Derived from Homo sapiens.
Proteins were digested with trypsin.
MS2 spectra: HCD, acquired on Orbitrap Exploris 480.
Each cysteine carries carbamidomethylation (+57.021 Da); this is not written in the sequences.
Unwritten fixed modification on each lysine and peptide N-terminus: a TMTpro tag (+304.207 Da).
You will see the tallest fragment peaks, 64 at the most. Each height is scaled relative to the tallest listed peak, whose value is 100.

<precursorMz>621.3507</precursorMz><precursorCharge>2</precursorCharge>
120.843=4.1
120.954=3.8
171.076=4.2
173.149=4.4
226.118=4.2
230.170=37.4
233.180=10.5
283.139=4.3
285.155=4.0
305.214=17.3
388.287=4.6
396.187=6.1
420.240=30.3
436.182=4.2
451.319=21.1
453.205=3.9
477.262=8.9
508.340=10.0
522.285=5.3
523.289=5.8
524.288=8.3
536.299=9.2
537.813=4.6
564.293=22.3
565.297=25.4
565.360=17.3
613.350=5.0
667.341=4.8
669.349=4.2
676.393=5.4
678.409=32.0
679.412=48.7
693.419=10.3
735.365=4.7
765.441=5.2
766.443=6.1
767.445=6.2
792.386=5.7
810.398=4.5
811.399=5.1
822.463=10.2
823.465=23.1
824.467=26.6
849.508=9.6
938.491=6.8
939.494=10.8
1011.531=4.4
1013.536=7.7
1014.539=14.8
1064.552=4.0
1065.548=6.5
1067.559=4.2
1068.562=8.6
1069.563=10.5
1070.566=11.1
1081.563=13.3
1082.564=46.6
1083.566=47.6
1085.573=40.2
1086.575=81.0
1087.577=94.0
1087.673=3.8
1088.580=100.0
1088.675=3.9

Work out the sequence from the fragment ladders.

The precursor at m/z 621.3507, charge 2+, has a neutral mass of 1240.687 Da.

y series, C-terminal end first, starting from the mass of water plus a proton (19.018):
y1 451.319: +432.301 = K(+304.21)
y2 508.340: +57.021 = G
y3 565.360: +57.020 = G
y4 678.409: +113.049 = P(+15.99)
y5 765.441: +87.032 = S
y6 822.463: +57.022 = G
Difference between MH+ and the last y ion: 419.23 = D with the terminal +304.21

b ladder as read from the N-terminus, with a proton (1.007) as the base:
b1 420.240: +419.233 = D with the terminal +304.21
b2 477.262: +57.022 = G
b3 564.293: +87.031 = S

The matched sequence, DGSP(+15.99)GGK, has a theoretical mass of 1240.691 Da.

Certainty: fairly high, 90%
Matched peaks: 305.214 is cleaved tag | 420.240 is b1 | 451.319 is y1 | 477.262 is b2 | 508.340 is y2 | 536.299 is a3 | 564.293 is b3 | 565.360 is y3 | 678.409 is y4 | 765.441 is y5 | 822.463 is y6